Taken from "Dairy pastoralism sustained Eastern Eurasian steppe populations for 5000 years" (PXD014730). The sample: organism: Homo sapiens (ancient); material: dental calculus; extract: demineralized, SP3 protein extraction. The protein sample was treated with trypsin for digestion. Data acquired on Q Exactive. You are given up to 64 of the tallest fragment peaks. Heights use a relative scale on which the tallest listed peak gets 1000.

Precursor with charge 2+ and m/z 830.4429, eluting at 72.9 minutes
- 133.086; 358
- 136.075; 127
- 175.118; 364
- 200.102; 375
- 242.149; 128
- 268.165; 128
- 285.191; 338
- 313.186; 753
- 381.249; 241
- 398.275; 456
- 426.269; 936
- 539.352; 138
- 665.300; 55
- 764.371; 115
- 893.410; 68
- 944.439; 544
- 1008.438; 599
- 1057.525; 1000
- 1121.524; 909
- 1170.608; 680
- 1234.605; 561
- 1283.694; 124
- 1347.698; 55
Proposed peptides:
#1 AGALLIIDEVQTGM[Oxidation]GR, near certain
Calculated monoisotopic mass: 1658.8662 Da; Error: +3.1 ppm; Matched intensity: 91%; Bond coverage: 9 of 15; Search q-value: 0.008; Peptide ends: one end was not made by the enzyme; Order taken from the database: A1-A3, Q11-G15
Fragment ions:
175.118  y1
665.300  y6
764.371  y7
893.410  y8
1008.438  y9
1121.524  y10
1234.605  y11
1347.698  y12
200.102  b3
313.186  b4
426.269  b5
539.352  b6
944.439  y9-CH4SO
1057.525  y10-CH4SO
1170.608  y11-CH4SO
1283.694  y12-CH4SO
285.191  a4
398.275  a5
242.149  internal-GAL